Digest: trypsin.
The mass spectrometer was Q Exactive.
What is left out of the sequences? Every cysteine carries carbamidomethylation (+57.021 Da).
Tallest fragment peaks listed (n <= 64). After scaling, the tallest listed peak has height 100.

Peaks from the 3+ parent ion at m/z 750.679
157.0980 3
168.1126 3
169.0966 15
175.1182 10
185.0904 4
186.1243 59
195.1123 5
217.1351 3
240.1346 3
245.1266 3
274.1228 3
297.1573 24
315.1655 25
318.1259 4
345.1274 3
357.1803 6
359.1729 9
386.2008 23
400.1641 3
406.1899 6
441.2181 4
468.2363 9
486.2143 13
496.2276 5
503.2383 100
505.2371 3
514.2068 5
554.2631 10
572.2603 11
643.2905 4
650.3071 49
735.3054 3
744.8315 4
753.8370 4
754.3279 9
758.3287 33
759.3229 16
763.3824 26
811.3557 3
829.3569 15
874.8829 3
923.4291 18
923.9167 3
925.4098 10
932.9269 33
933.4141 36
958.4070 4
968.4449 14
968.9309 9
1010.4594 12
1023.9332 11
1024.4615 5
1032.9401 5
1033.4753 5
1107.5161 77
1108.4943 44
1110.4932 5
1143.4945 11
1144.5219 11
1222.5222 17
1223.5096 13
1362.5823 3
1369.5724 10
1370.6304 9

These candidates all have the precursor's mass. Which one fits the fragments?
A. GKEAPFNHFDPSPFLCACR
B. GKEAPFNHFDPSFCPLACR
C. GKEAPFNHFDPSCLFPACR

C - GKEAPFNHFDPSCLFPACR.

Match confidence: secure
Assignments:
503.24  y4
1107.52  y9
186.12  b2
650.31  y5
758.33  internal-PFNHFD
932.93  y15^2
763.38  y6
315.17  b3
297.16  b3-H2O
386.20  b4
923.43  y7
1222.52  y10
169.10  b2-NH3
968.44  y16^2
486.21  y4-NH3
1010.46  y8
572.26  b10^2
1023.93  y17-H2O^2
175.12  y1
554.26  y9^2
359.17  internal-PFN
406.19  y3
514.21  internal-NHFD
1024.46  y17-NH3^2
1032.94  y17^2
318.13  y2-NH3
744.83  y12-H2O^2
753.84  y12^2
185.09  b4-NH3^2
441.22  b8^2
400.16  internal-HFD
735.31  b13-H2O^2
923.92  y15-H2O^2
168.11  b2-H2O
274.12  internal-CL